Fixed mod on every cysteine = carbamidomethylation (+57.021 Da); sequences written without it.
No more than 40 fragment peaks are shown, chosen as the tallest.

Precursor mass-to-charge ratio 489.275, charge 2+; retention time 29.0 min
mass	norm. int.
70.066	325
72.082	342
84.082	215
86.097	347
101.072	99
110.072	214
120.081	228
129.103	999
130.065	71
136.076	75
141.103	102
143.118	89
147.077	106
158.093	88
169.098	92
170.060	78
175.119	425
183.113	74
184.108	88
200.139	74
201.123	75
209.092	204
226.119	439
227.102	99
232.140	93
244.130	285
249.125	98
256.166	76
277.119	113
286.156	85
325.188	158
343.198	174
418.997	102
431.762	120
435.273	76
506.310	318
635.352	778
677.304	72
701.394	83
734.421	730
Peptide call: DKVEAFIR
Conf.: 99%
Modifications: none | Calculated mass: 976.5342 Da | Matched intensity: 58% | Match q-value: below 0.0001 | Order not shown by the fragments: F6-I7
Marked peaks:
  175.119 y1
  435.273 y3
  506.310 y4
  635.352 y5
  734.421 y6
  431.762 y7^2
  244.130 b2
  343.198 b3
  158.093 y1-NH3
  226.119 b2-H2O
  227.102 b2-NH3
  325.188 b3-H2O
  72.082 imm. V
  84.082 imm. K-NH3
  86.097 imm. L/I
  120.081 imm. F

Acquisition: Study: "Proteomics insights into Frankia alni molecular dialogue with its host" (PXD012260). Sampled organism(s): Frankia alni ACN14a. The proteins had been digested by trypsin. Run on Q Exactive.